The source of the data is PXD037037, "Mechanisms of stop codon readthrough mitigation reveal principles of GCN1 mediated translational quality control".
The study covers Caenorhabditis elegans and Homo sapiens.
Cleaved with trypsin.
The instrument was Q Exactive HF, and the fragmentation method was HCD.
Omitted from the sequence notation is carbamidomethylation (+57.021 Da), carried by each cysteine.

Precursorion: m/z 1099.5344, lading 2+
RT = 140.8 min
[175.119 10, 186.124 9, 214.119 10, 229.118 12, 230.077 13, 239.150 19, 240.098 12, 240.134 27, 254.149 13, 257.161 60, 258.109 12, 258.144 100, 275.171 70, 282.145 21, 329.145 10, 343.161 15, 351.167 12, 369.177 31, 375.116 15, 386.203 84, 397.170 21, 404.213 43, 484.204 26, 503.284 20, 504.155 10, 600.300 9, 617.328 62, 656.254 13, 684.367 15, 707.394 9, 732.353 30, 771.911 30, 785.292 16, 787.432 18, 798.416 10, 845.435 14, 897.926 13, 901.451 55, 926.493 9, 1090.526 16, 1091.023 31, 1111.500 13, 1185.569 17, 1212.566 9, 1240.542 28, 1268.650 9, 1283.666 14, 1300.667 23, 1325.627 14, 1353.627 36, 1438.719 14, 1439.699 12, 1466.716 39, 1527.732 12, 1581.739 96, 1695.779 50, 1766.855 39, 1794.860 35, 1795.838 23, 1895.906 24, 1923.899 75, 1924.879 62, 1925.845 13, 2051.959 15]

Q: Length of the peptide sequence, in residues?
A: It has 20 residues.

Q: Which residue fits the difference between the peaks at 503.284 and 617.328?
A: Difference 114.044, in line with asparagine (N) (residue mass 114.043).

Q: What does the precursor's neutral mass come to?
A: Subtract 1.00728 from the m/z and multiply the result by 2: 2197.054 Da.

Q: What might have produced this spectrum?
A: [-17.0265]-QAVDSGDEIGRELLDNVEQK
Match probability: 99%

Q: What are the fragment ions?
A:
  275.171 y2
  404.213 y3
  503.284 y4
  617.328 y5
  732.353 y6
  845.435 y7
  707.394 y12²⁺
  771.911 y13²⁺
  901.451 y16²⁺
  282.145 b3
  397.170 b4
  484.204 b5
  656.254 b7
  785.292 b8
  1111.500 b11
  1240.542 b12
  1353.627 b13
  1466.716 b14
  1581.739 b15
  1695.779 b16
  1794.860 b17
  897.926 b17²⁺
  1923.899 b18
  2051.959 b19
  257.161 y2-H2O
  258.144 y2-NH3
  386.203 y3-H2O
  600.300 y5-NH3
  1283.666 y11-NH3
  254.149 a3
  369.177 a4
  1325.627 a13
  1438.719 a14
  1766.855 a17
  1895.906 a18
  1090.526 precursor-H2O²⁺
  1091.023 precursor-NH3²⁺
  186.124 internal NV-CO
  214.119 internal NV
  229.118 internal LD
  230.077 internal DN
  240.098 internal EQ-H2O
  258.109 internal EQ
  329.145 internal DNV
  343.161 internal LDN
  375.116 internal DSGD